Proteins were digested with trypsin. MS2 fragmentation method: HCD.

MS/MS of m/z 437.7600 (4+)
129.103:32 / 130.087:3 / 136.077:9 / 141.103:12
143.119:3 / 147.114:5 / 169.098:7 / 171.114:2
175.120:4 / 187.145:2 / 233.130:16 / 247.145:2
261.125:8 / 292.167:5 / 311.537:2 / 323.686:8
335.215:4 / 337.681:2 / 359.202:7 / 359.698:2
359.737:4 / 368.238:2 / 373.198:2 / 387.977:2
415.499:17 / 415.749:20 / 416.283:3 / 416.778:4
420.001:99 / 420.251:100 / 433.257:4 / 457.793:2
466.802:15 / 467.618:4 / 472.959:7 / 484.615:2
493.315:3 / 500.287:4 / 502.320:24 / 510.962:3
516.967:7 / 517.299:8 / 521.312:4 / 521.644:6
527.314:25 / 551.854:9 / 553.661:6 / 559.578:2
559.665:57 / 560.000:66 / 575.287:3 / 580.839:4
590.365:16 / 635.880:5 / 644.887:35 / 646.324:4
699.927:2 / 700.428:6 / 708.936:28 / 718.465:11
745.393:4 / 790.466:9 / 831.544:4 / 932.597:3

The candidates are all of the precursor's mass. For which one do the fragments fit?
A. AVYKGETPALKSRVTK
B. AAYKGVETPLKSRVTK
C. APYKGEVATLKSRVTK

Choice C, APYKGEVATLKSRVTK. Matching b and y ions: 7 for A, 6 for B and 22 for C.

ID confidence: 99%
Peaks accounted for:
- y1, 147.11
- y5, 590.37
- y6, 718.47
- y6^2+, 359.74
- y7, 831.54
- y8, 932.60
- y8^2+, 466.80
- y8^3+, 311.54
- y9^2+, 502.32
- y9^3+, 335.22
- y10^2+, 551.85
- y10^3+, 368.24
- y12^2+, 644.89
- y13^2+, 708.94
- y13^3+, 472.96
- y14^2+, 790.47
- y14^3+, 527.31
- y15^3+, 559.67
- y15^4+, 420.00
- b2, 169.10
- b6, 646.32
- b7, 745.39
- b7^2+, 373.20
- y1-18, 129.10
- y1-17, 130.09
- y8-18^2+, 457.79
- y9-18^2+, 493.32
- y12-18^2+, 635.88
- y13-18^2+, 699.93
- y13-17^2+, 700.43
- a2, 141.10
- precursor-18^4+, 433.26
- VA-28 internal, 143.12
- VA internal, 171.11
- PY-28 internal, 233.13
- PY internal, 261.13
- YK internal, 292.17
- PYKGE internal, 575.29
- imm(Y), 136.08
- y15^4+ M+1, 420.25
- y15^3+ M+1, 560.00